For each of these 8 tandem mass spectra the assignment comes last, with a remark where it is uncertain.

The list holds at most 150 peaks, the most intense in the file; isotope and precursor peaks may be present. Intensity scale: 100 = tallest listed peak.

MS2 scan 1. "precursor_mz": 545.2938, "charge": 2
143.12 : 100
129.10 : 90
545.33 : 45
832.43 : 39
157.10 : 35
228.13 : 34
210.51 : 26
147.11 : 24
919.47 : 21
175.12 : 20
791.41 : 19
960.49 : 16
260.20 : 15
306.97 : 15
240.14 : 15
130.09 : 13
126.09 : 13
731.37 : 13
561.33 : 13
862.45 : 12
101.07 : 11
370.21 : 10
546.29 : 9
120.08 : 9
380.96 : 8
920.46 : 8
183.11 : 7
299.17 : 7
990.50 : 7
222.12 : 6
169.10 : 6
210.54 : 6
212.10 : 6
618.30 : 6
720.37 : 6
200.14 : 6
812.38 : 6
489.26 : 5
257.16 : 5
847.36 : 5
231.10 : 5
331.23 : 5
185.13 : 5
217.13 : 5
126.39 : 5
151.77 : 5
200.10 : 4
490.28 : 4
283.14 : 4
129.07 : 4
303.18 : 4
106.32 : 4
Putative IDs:
* KQTLEWQR at M+1 0.90
Calculated mass: 1087.5774 Da
Intensity explained: 17%
Protein's organism: Bacillus subtilis
Fragment assignments: 175.12 y1, 303.18 y2, 489.26 y3, 618.30 y4, 731.37 y5, 832.43 y6, 960.49 y7, 257.16 b2, 240.14 b2-NH3, 101.07 immonium Q

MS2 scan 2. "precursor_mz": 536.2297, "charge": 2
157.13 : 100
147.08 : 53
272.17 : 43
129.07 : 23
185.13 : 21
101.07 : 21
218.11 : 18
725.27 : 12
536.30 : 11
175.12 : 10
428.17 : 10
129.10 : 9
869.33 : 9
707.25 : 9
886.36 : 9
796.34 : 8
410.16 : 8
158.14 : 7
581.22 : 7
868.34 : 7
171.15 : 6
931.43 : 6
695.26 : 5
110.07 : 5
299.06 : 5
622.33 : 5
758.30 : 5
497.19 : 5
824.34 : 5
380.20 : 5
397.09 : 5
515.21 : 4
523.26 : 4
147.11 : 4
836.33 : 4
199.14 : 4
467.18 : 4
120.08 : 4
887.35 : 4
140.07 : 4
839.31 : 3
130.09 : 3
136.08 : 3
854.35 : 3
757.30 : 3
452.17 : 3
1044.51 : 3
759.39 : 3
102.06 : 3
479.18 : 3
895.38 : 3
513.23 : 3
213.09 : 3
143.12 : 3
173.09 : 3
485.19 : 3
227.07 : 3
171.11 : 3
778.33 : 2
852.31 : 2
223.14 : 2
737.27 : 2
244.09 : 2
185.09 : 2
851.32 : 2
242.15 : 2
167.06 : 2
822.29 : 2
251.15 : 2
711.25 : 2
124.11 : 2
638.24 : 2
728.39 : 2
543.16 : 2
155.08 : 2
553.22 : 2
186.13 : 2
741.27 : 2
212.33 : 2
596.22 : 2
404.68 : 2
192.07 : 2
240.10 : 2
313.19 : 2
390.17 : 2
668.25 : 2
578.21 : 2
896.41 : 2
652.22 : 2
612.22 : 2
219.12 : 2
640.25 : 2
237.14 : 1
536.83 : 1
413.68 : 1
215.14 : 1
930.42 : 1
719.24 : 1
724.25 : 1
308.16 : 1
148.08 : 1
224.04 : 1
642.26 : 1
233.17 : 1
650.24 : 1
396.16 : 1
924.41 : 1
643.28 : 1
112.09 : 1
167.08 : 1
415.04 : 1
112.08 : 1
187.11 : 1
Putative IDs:
* ALQDESSVAGA and an aluminium ion in place of three protons (+23.958 Da), position not fixed by the fragments 0.90
Protein's organism: Bacillus subtilis
Fragment assignments: 147.08 y2, 218.11 y3, 185.13 b2, 313.19 b3, 452.17 b4, 581.22 b5, 668.25 b6, 854.35 b8, 129.07 y2-H2O, 741.27 y8-H2O, 869.33 y9-H2O, 737.27 b7-H2O, 157.13 a2, 553.22 a5, 640.25 a6, 397.09 int. QD(al)E, 101.07 immonium Q, 102.06 immonium E, 148.08 y2 isotope, 158.14 a2 isotope, 186.13 b2 isotope, 219.12 y3 isotope

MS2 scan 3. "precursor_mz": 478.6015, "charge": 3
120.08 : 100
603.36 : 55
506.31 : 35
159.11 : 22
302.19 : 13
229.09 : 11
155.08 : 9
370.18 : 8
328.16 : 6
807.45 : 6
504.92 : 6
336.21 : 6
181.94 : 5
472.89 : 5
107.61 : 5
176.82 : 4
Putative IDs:
* SVNNVLGFPGIFR(me) 0.40
Fragment assignments: 336.21 y2, 506.31 y4, 603.36 y5, 302.19 y5++, 807.45 y7, 159.11 a2, 155.08 int. PG, 229.09 int. NN, 328.16 int. VNN, 120.08 immonium F

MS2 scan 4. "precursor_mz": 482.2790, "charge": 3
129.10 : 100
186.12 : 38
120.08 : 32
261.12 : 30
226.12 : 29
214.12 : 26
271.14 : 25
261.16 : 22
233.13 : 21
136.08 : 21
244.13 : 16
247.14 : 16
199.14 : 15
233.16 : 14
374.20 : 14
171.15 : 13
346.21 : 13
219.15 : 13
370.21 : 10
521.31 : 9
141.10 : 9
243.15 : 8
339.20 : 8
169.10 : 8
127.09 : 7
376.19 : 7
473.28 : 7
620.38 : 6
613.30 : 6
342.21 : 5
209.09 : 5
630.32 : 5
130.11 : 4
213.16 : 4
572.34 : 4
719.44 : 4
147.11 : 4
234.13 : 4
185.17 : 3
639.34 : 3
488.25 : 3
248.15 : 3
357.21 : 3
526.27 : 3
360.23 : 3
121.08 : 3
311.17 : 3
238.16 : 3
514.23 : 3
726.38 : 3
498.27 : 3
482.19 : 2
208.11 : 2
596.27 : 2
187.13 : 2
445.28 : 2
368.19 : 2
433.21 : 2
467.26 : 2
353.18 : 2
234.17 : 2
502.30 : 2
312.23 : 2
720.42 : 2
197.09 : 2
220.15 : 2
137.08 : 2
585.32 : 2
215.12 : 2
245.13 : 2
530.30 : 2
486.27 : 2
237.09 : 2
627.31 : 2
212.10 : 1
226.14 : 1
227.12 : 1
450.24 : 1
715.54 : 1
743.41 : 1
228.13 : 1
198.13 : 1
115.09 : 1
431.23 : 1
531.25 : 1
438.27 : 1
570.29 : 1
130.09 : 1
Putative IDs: unidentified

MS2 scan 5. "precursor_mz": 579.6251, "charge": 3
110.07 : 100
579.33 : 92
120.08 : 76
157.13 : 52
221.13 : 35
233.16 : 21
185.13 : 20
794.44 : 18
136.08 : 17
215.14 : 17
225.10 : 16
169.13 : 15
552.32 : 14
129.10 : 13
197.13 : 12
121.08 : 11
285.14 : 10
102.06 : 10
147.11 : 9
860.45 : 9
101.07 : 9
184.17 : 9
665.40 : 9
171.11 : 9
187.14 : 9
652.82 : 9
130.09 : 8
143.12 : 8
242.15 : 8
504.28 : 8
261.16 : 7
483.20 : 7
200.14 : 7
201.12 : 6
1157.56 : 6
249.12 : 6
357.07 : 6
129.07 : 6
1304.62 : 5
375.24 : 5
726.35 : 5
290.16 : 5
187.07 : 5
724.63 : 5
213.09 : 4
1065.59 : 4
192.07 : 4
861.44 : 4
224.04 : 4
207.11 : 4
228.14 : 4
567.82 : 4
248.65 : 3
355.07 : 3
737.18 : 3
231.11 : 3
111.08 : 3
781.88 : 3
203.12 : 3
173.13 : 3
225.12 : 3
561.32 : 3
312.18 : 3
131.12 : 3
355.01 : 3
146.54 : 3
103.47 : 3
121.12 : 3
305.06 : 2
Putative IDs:
* ALTFFN(-nh3)EHELTYLR 0.70
Fragment assignments: 552.32 y4, 665.40 y5, 794.44 y6, 1157.56 y9, 1304.62 y10, 652.82 y10++, 726.35 y11++, 185.13 b2, 781.88 b13++, 157.13 a2, 187.14 int. LT-CO, 197.13 int. LT-H2O, 215.14 int. LT, 221.13 int. TF-CO, 231.11 int. TF-H2O, 249.12 int. TF, 102.06 immonium E, 110.07 immonium H, 120.08 immonium F, 136.08 immonium Y, 111.08 immonium H isotope, 121.08 immonium F isotope

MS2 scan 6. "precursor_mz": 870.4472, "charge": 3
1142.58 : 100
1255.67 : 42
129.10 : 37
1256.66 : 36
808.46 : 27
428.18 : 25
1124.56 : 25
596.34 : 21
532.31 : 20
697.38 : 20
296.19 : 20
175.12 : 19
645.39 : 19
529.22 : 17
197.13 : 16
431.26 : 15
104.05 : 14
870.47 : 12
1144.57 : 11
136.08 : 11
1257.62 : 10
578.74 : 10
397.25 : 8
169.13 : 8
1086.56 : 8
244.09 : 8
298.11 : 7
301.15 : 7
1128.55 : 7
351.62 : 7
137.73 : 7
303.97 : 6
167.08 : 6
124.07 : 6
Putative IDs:
* DGKPVVTPSQDMVLGNYYLTLE(me)R 0.85
Calculated mass: 2608.3207 Da
Intensity explained: 69%
Protein's organism: Bacillus subtilis
Fragment assignments: 175.12 y1, 431.26 y3, 532.31 y4, 645.39 y5, 808.46 y6, 1142.58 y9, 1255.67 y10, 301.15 b3, 596.34 b6, 697.38 b7, 1124.56 b11, 169.13 int. PV-CO, 197.13 int. PV, 244.09 int. QD, 296.19 int. PVV, 397.25 int. PVVT, 428.18 int. PSQD, 104.05 immonium M, 136.08 immonium Y

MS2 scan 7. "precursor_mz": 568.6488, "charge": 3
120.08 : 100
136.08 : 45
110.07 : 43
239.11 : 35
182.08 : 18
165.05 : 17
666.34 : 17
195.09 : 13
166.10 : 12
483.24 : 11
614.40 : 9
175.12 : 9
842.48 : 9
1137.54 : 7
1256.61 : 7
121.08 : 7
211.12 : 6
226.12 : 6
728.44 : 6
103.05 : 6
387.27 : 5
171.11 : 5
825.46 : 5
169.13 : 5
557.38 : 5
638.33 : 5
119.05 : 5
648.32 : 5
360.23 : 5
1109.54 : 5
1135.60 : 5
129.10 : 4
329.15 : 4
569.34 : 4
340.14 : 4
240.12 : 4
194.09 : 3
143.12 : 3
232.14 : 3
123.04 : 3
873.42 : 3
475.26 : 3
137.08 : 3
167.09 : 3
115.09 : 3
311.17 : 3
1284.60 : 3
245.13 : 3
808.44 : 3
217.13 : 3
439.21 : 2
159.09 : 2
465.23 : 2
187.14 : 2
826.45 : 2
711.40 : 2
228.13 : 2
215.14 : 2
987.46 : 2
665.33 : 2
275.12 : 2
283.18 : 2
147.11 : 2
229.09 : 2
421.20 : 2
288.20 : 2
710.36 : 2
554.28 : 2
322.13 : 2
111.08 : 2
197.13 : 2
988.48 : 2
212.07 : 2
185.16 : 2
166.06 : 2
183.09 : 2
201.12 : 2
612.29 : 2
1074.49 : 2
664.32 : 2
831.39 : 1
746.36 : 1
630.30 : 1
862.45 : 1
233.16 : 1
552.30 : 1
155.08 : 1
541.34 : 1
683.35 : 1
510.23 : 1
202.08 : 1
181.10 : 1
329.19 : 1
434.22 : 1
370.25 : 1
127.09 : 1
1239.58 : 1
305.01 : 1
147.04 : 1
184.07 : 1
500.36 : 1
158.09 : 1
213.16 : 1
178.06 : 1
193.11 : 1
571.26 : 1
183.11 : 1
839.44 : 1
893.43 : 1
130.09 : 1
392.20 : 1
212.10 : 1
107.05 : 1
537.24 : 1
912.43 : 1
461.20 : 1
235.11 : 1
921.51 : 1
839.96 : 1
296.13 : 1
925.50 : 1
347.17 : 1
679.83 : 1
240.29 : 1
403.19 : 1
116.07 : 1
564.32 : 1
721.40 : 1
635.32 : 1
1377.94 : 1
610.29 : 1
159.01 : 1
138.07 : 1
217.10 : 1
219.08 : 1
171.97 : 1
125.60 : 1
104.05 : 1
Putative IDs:
* HW(ox)VIGGPVNNGGIVLR 0.65
* H(ox)WVIGGPVNNGGIVLR 0.10
Too few site-determining ions to place the modification firmly.
Fragment assignments, taking the likeliest candidate: 175.12 y1, 288.20 y2, 387.27 y3, 500.36 y4, 557.38 y5, 614.40 y6, 728.44 y7, 842.48 y8, 340.14 b2, 439.21 b3, 552.30 b4, 666.34 b6, 862.45 b8, 158.09 y1-NH3, 370.25 y3-NH3, 825.46 y8-NH3, 322.13 b2-H2O, 421.20 b3-H2O, 648.32 b6-H2O, 212.10 int. GGP, 228.13 int. IGG, 229.09 int. NGG, 311.17 int. PVN, 110.07 immonium H, 159.09 immonium W, 111.08 immonium H isotope

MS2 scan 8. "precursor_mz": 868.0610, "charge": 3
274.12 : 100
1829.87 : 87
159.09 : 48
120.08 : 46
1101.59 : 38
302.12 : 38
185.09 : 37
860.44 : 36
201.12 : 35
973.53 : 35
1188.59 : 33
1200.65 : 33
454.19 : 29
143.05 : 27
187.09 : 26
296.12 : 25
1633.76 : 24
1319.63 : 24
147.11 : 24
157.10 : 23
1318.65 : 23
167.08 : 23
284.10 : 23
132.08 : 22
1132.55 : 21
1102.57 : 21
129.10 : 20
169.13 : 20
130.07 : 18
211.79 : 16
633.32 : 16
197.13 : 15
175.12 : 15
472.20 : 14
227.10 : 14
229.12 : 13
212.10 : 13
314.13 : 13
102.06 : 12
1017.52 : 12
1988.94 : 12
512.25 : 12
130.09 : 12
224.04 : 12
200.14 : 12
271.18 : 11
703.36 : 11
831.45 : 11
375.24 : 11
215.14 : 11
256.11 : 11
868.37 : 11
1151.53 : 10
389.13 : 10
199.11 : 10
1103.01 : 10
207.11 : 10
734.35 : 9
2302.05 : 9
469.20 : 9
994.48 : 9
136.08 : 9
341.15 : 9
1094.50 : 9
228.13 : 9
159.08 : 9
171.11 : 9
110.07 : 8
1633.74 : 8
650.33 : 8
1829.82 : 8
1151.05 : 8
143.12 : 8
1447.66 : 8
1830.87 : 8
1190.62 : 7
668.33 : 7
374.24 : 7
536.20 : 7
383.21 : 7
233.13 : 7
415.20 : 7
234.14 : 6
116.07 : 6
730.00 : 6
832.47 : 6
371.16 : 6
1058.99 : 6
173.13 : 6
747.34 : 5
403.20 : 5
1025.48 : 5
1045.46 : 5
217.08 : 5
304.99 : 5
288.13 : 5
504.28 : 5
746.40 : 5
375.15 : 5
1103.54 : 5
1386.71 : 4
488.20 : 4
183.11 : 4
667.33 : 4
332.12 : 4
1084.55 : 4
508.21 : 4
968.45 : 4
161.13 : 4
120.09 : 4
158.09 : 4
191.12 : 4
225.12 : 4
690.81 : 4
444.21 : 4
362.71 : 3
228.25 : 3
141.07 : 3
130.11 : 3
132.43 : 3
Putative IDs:
* DWPSEGTPVWEWDADKGE(me)ENIK 0.45
* DWPSEGTPVWEWDADKGEE(me)NIK 0.45
Too few site-determining ions to place the modification firmly.
Protein's organism: Bacillus subtilis
Fragment assignments, taking the likeliest candidate: 147.11 y1, 374.24 y3, 703.36 y6, 831.45 y7, 1017.52 y9, 1132.55 y10, 1318.65 y11, 1447.66 y12, 1633.76 y13, 1829.87 y15, 994.48 y17++, 1058.99 y18++, 1151.05 y20++, 302.12 b2, 129.10 y1-H2O, 130.09 y1-NH3, 284.10 b2-H2O, 274.12 a2, 296.12 int. PSE-H2O, 314.13 int. PSE, 371.16 int. PSEG, 375.15 int. SEGT, 383.21 int. PVW, 415.20 int. VWE, 444.21 int. DKGE(me), 472.20 int. PSEGT, 512.25 int. PVWE, 102.06 immonium E, 159.09 immonium W, 130.11 y1-H2O isotope, 1830.87 y15 isotope

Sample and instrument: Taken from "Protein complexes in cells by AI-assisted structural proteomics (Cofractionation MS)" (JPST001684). The sample comes from Bacillus subtilis subsp. subtilis str. 168. Protease used: trypsin. These spectra were measured on Q Exactive.